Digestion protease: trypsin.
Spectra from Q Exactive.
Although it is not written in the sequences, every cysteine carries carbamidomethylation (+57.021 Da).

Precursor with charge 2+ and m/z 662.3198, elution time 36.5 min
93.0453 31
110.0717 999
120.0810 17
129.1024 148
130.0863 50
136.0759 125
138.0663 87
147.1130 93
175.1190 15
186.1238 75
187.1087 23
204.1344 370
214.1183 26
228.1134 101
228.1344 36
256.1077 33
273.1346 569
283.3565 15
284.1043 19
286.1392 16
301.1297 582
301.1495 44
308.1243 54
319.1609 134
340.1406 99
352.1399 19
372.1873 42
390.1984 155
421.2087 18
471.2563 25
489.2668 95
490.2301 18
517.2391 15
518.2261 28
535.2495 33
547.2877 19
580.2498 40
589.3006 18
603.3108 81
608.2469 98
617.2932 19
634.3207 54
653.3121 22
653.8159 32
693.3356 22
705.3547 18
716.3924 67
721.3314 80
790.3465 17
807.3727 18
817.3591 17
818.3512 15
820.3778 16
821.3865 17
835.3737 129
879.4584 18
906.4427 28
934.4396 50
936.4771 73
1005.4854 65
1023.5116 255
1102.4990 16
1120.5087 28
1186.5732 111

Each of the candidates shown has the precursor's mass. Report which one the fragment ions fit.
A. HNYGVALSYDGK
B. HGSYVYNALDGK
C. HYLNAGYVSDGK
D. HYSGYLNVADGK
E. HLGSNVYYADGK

It is D, HYSGYLNVADGK. Per candidate, the matched b and y ions number 6 for A, 7 for B, 8 for C, 18 for D and 8 for E.

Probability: 99%
Ion assignments: 110.0717 [imm(H)], 129.1024 [y1-H2O+], 130.0863 [y1-NH3+], 136.0759 [imm(Y)], 147.1130 [y1+], 186.1238 [y2-H2O+], 187.1087 [y2-NH3+], 204.1344 [y2+], 214.1183 [int(NV)], 228.1344 [int(LN)], 273.1346 [a2+], 286.1392 [int(VAD)], 301.1297 [b2+], 301.1495 [y3-H2O+], 308.1243 [int(YSG)], 319.1609 [y3+], 372.1873 [y4-H2O+], 390.1984 [y4+], 421.2087 [int(SGYL)], 471.2563 [y5-H2O+], 489.2668 [y5+], 580.2498 [a5+], 603.3108 [y6+], 608.2469 [b5+], 653.3121 [precursor-H2O++], 653.8159 [precursor-H2O++ iso1], 693.3356 [a6+], 716.3924 [y7+], 721.3314 [b6+], 817.3591 [b7-H2O+], 818.3512 [b7-NH3+], 835.3737 [b7+], 879.4584 [y8+], 906.4427 [a8+], 934.4396 [b8+], 936.4771 [y9+], 1005.4854 [b9+], 1023.5116 [y10+], 1102.4990 [b10-H2O+], 1120.5087 [b10+], 1186.5732 [y11+]